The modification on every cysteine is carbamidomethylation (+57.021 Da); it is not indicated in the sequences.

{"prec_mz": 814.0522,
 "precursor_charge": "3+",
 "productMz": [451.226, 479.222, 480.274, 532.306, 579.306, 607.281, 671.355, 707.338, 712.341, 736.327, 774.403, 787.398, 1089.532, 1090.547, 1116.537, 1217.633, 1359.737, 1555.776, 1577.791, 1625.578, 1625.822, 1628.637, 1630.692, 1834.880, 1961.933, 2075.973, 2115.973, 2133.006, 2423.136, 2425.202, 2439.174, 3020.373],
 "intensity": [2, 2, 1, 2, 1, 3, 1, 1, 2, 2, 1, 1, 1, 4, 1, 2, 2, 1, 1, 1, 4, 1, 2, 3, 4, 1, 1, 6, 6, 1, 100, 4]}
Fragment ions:
mz,ion
774.403,y6
1089.532,y8 +WE
1217.633,y9 +K
787.398,y12(2+) +ENL
1961.933,y15 +QEM
2075.973,y16 +N
2133.006,y17 +G
1116.537,y18(2+) +V
479.222,b5
607.281,b6 +Q
736.327,b7 +E
1555.776,y12-18
2115.973,y17-17
451.226,a5
Putative peptide: [Gln->pyro-Glu]-QPVGNQEMENLKWEVDQKER, almost certain, 99%
Molecular formula: C104H162N30O36S | Theoretical neutral mass: 2439.1489 Da | Precursor error: -5.8 ppm | Share of listed intensity explained: 17% | Cleavages seen: 10 of 19 | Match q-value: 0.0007 | Protein match: Golgin subfamily A member 3 (GOLGA3, Q08378) | Location: 1279-1298 | Species: Homo sapiens | Neutral mass: 2439.135 Da

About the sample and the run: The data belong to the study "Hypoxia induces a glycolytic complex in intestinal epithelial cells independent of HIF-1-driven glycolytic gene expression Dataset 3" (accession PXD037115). Sample origin: Homo sapiens. Experimental condition: strain: Caco-2; material: cells. Protease used: trypsin. Mass spectrometer used: Q Exactive. Multiply charged fragments may be listed at their singly charged m/z, since the data were charge-deconvoluted.